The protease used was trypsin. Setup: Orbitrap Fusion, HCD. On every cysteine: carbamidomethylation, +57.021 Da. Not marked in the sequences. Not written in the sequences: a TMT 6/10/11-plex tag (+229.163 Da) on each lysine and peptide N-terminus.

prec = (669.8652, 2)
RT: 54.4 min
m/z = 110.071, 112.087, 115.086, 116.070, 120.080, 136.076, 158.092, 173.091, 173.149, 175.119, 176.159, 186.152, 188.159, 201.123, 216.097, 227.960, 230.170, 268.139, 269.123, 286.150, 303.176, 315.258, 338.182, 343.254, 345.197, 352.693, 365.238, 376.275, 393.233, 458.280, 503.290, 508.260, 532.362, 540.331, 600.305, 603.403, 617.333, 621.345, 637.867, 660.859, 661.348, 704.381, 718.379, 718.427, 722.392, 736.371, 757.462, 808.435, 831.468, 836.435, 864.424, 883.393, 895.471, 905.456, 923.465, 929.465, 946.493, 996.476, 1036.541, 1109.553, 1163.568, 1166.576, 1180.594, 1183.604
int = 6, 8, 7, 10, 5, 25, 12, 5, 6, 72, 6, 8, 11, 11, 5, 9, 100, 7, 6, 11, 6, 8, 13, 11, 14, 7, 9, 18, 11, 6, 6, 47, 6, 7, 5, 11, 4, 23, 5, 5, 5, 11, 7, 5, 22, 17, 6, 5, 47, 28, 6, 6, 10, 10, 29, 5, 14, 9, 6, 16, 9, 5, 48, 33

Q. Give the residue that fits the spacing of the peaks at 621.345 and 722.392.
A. It works out to 101.047, which fits threonine (T) (residue mass 101.048).

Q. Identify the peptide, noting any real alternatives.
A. YDLTNSLQR [0.99]

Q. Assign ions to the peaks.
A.
112.087 Imm-R-NH3
136.076 Imm-Y
158.092 y1-NH3
175.119 y1
201.123 int. SL
216.097 int. TN
230.170 tag ion
286.150 y2-NH3
303.176 y2
365.238 a1
393.233 b1
503.290 y4
508.260 b2
600.305 y5-NH3
617.333 y5
621.345 b3
660.859 precursor-H2O++
661.348 precursor-NH3++
704.381 b4-H2O
718.379 y6
722.392 b4
808.435 a5
831.468 y7
836.435 b5
895.471 a6
905.456 b6-H2O
923.465 b6
929.465 y8-NH3
946.493 y8
1036.541 b7

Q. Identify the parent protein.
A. Phosphatidylinositol-3-phosphatase SAC1 (Sac1, Q9W0I6), residues 136 to 144.

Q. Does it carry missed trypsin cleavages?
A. Zero.